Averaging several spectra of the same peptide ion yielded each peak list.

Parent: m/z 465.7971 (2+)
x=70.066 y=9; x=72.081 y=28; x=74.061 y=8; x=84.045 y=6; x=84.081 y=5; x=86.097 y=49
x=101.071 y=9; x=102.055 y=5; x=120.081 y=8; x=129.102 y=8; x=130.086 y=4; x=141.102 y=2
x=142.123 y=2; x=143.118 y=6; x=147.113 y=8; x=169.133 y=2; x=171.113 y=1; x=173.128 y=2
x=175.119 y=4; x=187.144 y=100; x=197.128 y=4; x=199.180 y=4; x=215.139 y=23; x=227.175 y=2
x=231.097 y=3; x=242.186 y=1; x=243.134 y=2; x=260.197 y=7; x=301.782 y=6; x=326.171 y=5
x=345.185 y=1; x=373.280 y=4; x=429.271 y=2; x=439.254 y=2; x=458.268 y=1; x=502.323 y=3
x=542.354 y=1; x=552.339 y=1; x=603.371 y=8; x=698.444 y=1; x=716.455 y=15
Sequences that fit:
- TLLTELLK	confident, 99%
Bond coverage: 6 of 7 | Protein match: Cytosol non-specific dipeptidase (pepD, P15288) | Order not shown by the fragments: T1-L2
Interpreted peaks: 187.144 a2, 86.097 immonium L/I, 215.139 b2, 716.455 y6, 603.371 y5, 74.061 a1, 147.113 y1, 129.102 y1-H2O, 260.197 y2, 84.045 immonium E-H2O, 102.055 immonium E, 84.081 immonium K-NH3, 199.180 int(LL-CO), 373.280 y3, 130.086 y1-NH3, 197.128 b2-H2O, 231.097 int(TE), 502.323 y4, 429.271 b4, 227.175 int(LL), 243.134 int(EL), 698.444 y6-H2O, 242.186 y2-H2O

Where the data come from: Sample from Escherichia coli. Peptides were fragmented with HCD.